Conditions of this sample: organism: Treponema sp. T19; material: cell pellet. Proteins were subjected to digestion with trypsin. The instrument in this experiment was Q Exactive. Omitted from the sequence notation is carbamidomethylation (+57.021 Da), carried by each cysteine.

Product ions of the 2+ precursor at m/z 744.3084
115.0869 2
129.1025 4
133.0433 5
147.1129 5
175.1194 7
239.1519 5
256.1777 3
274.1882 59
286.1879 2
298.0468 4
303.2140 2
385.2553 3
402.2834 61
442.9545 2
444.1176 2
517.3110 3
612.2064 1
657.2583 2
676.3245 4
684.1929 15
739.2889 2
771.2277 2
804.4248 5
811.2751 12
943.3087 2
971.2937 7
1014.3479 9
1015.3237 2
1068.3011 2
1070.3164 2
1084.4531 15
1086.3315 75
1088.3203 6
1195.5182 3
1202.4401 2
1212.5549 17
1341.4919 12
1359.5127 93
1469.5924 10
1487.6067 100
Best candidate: CDSSPDSAEDVRK, carrying a sodium ion in place of a proton (+21.982 Da) at an undetermined site
Conf.: highly likely
Protein match: Alpha-2-HS-glycoprotein (AHSG, P12763)
Location: 132-144
Neutral mass: 1486.602 Da
Assignments: 1487.6067: p, 1086.3315: b10, 402.2834: y3, 1212.5549: y11, 684.1929: b6, 1341.4919: b12, 971.2937: b9, 147.1129: y1, 804.4248: y7, 133.0433: a1, 129.1025: y1-H2O, 385.2553: y3-NH3, 1195.5182: y11-NH3, 517.3110: y4, 943.3087: a9, 286.1879: y2-NH3, 303.2140: y2, 771.2277: b7